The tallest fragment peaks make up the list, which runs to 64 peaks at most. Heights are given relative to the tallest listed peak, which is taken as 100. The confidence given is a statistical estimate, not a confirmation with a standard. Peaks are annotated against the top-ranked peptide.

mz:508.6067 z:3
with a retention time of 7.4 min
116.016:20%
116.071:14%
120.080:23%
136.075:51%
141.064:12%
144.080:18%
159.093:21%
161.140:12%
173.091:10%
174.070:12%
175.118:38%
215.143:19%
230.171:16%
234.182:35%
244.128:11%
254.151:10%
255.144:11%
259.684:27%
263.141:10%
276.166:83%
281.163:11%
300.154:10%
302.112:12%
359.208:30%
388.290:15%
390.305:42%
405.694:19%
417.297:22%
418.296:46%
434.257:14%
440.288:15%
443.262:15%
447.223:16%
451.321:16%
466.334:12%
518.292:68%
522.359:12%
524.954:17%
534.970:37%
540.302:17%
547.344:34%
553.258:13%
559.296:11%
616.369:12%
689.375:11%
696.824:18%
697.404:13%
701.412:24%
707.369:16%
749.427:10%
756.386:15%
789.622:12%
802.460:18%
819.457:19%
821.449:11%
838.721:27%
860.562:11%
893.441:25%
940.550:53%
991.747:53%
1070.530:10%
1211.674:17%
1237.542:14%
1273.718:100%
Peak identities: y1 +R 175.118 | y2 +T 276.166 | y4 +LE 518.292 | b1 +[TMTpro]-L 418.296 | b2 +E 547.344 | b3 +C[Carbamidomethyl] 707.369 | b5 +AD 893.441 | a1 390.305 | internal-ADL 300.154
Ranking:
- [TMTpro]-LEC[Carbamidomethyl]ADLLETR (confidence 99%)
Modified residues: a TMTpro tag on the N-terminus and carbamidomethylation on C3; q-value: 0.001; Organism: Homo sapiens; Order not shown by the fragments: A4-D5, L7-E8

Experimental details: The specimen is from Homo sapiens. The sample: run type: fraction series; material: spinal cord tissue; extract: high-pH reversed-phase peptide fraction; fraction: 56. The enzyme used for digestion was trypsin. The measurements used Orbitrap Astral as the mass spectrometer and HCD for fragmentation.